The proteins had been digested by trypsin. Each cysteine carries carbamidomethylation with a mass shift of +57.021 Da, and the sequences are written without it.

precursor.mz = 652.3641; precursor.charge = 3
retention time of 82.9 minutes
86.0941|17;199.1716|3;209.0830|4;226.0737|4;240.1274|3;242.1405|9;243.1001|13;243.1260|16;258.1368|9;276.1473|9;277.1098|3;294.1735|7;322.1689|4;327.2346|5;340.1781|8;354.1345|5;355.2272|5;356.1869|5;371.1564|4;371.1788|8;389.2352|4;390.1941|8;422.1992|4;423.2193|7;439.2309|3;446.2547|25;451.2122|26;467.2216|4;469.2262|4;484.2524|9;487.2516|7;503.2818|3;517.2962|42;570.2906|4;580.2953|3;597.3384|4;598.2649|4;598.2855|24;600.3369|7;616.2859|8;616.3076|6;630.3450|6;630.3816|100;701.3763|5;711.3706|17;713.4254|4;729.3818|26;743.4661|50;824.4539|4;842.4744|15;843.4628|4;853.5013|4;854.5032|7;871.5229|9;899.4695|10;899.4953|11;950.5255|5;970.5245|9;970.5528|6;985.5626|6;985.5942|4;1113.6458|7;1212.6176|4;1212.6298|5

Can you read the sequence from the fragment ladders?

From precursor m/z 652.3641 and charge 3+, the neutral mass comes to 1954.070 Da.

Reading the y ions from the C-terminus, with water plus a proton (19.018) as the start:
y 389.2352: +370.2174 = a gap, not read here
y 446.2547: +57.0195 = G
y 517.2962: +71.0415 = A
y 630.3816: +113.0854 = L/I
y 743.4661: +113.0845 = L/I
y 871.5229: +128.0568 = Q
y 985.5626: +114.0397 = N
What remains between the final y ion and the whole peptide (MH+)? 969.52 = a gap, not read here

Reading the b ions from the N-terminus, with a proton (1.007) as the start:
b 469.2262: +468.2189 = a gap, not read here
b 616.3076: +147.0814 = F
b 729.3818: +113.0742 = L/I
b 842.4744: +113.0926 = L/I
b 899.4953: +57.0209 = G
b 970.5245: +71.0292 = A
b 1212.6298: +242.1053 = a mass that would fit N + Q

Reading, N- to C-terminus: [468.2189]FLLGANQLLAG[370.2174] (unresolved stretches are given as masses). Each L may be isoleucine.

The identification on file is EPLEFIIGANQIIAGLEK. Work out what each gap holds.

468.2189: EPLE, 468.222 by calculation
370.2174: LEK, 370.222 by calculation
Total: 1954.078 Da calculated, 1954.070 Da from the precursor.

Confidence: confident
Peak labels:
ion	m/z
y3	389.2352
y4	446.2547
y5	517.2962
y6	630.3816
y7	743.4661
y8	871.5229
y9	985.5626
y11	1113.6458
b4	469.2262
b5	616.3076
b6	729.3818
b7	842.4744
b8	899.4953
b9	970.5245
b11	1212.6298
y8-H2O	853.5013
y8-NH3	854.5032
b4-H2O	451.2122
b5-H2O	598.2855
b6-H2O	711.3706
b7-H2O	824.4539
int PLEF	487.2516
int PLEFI	600.3369
int PLEFII	713.4254
imm. L/I	86.0941